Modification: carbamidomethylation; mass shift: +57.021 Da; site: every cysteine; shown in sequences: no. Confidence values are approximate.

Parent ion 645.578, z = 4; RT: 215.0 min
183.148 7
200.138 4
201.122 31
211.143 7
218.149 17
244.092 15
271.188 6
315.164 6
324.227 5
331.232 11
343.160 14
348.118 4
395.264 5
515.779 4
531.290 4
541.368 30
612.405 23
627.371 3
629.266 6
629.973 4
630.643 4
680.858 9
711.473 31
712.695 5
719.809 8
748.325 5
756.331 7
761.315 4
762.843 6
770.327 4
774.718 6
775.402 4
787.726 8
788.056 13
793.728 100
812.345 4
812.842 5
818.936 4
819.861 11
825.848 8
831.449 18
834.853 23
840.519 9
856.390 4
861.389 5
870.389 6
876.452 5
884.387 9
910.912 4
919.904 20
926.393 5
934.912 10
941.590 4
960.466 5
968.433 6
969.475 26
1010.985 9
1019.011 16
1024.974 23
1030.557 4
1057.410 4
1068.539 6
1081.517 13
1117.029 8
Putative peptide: no confident match

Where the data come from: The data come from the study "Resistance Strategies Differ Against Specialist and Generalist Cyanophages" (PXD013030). The sample: organism: Synechococcus; treatment: cyanophage infection. Protein cleavage by trypsin. Fragmentation was carried out by HCD, with Q Exactive as the instrument.